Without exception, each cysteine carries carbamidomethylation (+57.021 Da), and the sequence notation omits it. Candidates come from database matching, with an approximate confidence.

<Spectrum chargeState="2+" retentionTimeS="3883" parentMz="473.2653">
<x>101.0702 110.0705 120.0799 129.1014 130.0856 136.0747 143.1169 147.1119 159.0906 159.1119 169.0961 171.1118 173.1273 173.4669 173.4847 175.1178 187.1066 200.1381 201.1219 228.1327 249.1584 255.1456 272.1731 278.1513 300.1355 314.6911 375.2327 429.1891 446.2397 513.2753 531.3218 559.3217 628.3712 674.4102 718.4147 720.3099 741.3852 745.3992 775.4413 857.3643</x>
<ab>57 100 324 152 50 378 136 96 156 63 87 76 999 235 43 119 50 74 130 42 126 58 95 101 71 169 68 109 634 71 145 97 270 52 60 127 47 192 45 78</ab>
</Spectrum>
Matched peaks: {"147.1119": "y(1) +K", "278.1513": "y(2) +M", "446.2397": "y(4) +PA", "559.3217": "y(5) +L", "745.3992": "y(6) +W", "201.1219": "b(2) +TV", "129.1014": "y(1)-18", "130.0856": "y(1)-17", "173.1273": "a(2)", "169.0961": "internal-PA", "300.1355": "internal-PAM", "159.0906": "immonium W"}
Matches:
* TVWLPAMK [99%]
Modifications: none | Monoisotopic mass: 944.5154 Da | Matched intensity: 46% | Cleavages seen: 5 of 7 | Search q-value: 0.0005 | Order taken from the database: T1-V2, P5-A6

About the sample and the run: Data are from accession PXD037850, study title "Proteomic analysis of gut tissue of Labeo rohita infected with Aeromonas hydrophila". The sample analysed here came from Labeo rohita. The proteins were cleaved with trypsin. Tandem mass spectra were obtained on Orbitrap Fusion by means of HCD fragmentation.